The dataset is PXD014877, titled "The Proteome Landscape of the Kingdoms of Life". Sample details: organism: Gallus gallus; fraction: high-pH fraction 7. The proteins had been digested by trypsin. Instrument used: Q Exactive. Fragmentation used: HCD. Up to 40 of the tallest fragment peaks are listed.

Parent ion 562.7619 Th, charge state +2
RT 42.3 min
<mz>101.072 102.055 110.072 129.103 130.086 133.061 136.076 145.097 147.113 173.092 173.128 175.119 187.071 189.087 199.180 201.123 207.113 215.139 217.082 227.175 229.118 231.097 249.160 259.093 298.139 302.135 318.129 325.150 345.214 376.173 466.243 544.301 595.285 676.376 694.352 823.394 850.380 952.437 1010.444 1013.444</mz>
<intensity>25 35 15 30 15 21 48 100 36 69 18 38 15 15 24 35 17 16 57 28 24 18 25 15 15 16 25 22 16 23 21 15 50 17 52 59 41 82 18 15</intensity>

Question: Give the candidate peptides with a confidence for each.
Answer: TAQ(+0.98)EVEQYR 0.99

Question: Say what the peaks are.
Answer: 175.119 y1, 466.243 y3, 595.285 y4, 694.352 y5, 823.394 y6, 952.437 y7, 173.092 b2, 302.135 b3, 145.097 a2, 201.123 EV-28 internal, 229.118 EV internal, 231.097 Q(+0.98)E-28 internal, 259.093 Q(+0.98)E internal, 101.072 immonium Q, 102.055 immonium E, 136.076 immonium Y

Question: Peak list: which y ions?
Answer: y1, y3, y4, y5, y6 and y7.

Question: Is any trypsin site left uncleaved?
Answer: No, none.

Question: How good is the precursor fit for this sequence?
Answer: Error in ppm: -4.7 (calculated m/z 562.7646).

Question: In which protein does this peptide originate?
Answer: Probable ATP-dependent RNA helicase DDX5 (DDX5, A0A3S5ZPN3, Gallus gallus), residues 65 to 73; it is shared, with other genes numbering 1.